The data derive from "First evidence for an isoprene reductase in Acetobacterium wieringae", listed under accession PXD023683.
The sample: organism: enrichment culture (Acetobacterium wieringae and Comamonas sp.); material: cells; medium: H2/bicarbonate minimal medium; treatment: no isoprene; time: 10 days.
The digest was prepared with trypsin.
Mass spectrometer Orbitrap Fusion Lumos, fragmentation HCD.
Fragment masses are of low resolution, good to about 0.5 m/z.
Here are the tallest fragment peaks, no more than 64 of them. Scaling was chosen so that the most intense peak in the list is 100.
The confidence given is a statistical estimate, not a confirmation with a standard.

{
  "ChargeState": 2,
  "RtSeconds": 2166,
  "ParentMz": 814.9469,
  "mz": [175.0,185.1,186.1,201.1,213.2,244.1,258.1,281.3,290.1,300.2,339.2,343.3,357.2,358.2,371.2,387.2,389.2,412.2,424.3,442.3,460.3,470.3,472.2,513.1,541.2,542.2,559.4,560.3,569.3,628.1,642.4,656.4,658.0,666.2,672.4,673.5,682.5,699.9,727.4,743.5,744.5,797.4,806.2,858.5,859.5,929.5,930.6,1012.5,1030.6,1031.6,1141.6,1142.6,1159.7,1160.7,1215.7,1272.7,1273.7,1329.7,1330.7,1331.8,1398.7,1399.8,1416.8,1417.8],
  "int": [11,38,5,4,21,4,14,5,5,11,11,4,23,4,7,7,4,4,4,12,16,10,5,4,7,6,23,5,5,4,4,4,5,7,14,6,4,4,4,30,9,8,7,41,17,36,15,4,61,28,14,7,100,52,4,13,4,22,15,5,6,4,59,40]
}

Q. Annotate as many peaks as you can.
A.
y(1)	175.0
a(2)	185.1
b(2)	213.2
y(2)	290.1
b(3)	300.2
b(4)-H2O	339.2
b(4)	357.2
b(4) M+1	358.2
y(3)-H2O	371.2
y(3)	389.2
a(5)	442.3
y(4)	460.3
b(5)	470.3
y(5)	559.4
y(5) M+1	560.3
y(13)-H2O++	656.4
y(6)	672.4
y(6) M+1	673.5
b(7)-H2O	682.5
y(14)-H2O++	699.9
y(7)	743.5
y(7) M+1	744.5
y(8)	858.5
y(8) M+1	859.5
y(9)	929.5
y(9) M+1	930.6
y(10)-H2O	1012.5
y(10)	1030.6
y(10) M+1	1031.6
y(11)-H2O	1141.6
y(11)	1159.7
y(11) M+1	1160.7
y(12)	1272.7
y(12) M+1	1273.7
y(13)	1329.7
y(13) M+1	1330.7
y(14)-H2O	1398.7
y(14)	1416.8
y(14) M+1	1417.8

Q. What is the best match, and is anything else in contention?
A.
1) VISGIETADAIVAVDR [0.99]